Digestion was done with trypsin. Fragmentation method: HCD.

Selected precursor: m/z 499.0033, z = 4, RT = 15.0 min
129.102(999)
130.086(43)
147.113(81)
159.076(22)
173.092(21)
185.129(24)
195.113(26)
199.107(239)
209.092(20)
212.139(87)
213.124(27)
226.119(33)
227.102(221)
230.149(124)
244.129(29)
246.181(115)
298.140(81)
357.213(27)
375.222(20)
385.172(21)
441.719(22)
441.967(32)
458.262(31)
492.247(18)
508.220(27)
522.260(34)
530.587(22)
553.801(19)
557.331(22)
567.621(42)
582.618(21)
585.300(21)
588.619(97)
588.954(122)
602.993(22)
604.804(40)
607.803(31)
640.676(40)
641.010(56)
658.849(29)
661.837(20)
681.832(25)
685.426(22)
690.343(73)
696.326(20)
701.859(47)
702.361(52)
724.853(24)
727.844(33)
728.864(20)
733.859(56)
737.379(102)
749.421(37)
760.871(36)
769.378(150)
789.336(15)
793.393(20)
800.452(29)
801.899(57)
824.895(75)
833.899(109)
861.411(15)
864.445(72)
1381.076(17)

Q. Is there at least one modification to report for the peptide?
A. Yes, the peptide bears oxidation on M15.

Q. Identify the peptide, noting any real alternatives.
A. TKPEASGSENKDKVM(ox)EVK (99%)

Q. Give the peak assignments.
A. 129.102 y1-18, 130.086 y1-17, 147.113 y1, 212.139 b2-18, 213.124 b2-17, 230.149 b2, 246.181 y2, 298.140 internal-PEA, 357.213 y3-18, 375.222 y3, 385.172 internal-PEAS, 441.719 y16^4, 441.967 y16^4 isotope, 458.262 y4-64, 522.260 y4, 553.801 y9^2, 557.331 y5-64, 588.619 y16^3, 588.954 y16^3 isotope, 661.837 y11^2, 681.832 y12-17^2, 685.426 y6-64, 690.343 y12^2, 701.859 y13-64^2, 702.361 y13-64^2 isotope, 724.853 y13-18^2, 733.859 y13^2, 737.379 y14-64^2, 749.421 y6, 760.871 y14-17^2, 769.378 y14^2, 800.452 y7-64, 801.899 y15-64^2, 824.895 y15-18^2, 833.899 y15^2, 864.445 y7